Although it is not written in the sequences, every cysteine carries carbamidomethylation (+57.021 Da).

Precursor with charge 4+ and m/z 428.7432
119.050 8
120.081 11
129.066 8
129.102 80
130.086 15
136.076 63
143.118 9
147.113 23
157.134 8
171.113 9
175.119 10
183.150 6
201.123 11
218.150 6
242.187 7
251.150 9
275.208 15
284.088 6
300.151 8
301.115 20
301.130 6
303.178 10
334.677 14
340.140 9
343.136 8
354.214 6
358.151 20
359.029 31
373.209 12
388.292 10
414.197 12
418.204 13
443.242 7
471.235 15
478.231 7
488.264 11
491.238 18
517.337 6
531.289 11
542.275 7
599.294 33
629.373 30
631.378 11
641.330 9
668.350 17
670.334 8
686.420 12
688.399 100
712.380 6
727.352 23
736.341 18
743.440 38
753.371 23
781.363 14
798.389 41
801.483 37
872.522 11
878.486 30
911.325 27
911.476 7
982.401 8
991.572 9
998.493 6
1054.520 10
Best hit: IGYHLQQAIGNELKK
Reliability: 98%
Formula: C77H126N22O22 | Monoisotopic mass: 1710.9417 Da | Precursor error: +1.2 ppm | Intensity explained: 44% | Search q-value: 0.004 | Protein match: Carbamate kinase (yqeA, A0A0B7GV03) | Location: 85-99 | Termini: one end was not made by the enzyme | Residues whose order the peaks leave open: I1-G2, Y3-H4, L5-Q6
Identified fragments:
119.050 8 ?
120.081 11 ?
129.066 8 ?
129.102 80 y1-18
130.086 15 y1-17
136.076 63 Y immonium
143.118 9 a2
147.113 23 y1
157.134 8 ?
171.113 9 b2
175.119 10 ?
183.150 6 ?
201.123 11 ?
218.150 6 ?
242.187 7 ?
251.150 9 ?
275.208 15 y2
284.088 6 ?
300.151 8 ?
301.115 20 int(GNE)
301.130 6 ?
303.178 10 ?
334.677 14 ?
340.140 9 ?
343.136 8 ?
354.214 6 ?
358.151 20 int(GYH)
359.029 31 ?
373.209 12 ?
388.292 10 y3
414.197 12 int(IGNE)
418.204 13 ?
443.242 7 a4
471.235 15 b4
478.231 7 ?
488.264 11 ?
491.238 18 ?
517.337 6 y4
531.289 11 ?
542.275 7 int(YHLQ)
599.294 33 ?
629.373 30 ?
631.378 11 y5
641.330 9 ?
668.350 17 ?
670.334 8 ?
686.420 12 ?
688.399 100 y6
712.380 6 b6
727.352 23 ?
736.341 18 ?
743.440 38 ?
753.371 23 ?
781.363 14 ?
798.389 41 ?
801.483 37 y7
872.522 11 y8
878.486 30 ?
911.325 27 ?
911.476 7 b8
982.401 8 ?
991.572 9 ?
998.493 6 ?
1054.520 10 ?

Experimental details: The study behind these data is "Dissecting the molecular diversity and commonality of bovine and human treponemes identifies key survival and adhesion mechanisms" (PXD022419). Conditions of this sample: organism: Treponema phagedenis; material: cell pellet. Digestion: trypsin. Recorded on Q Exactive.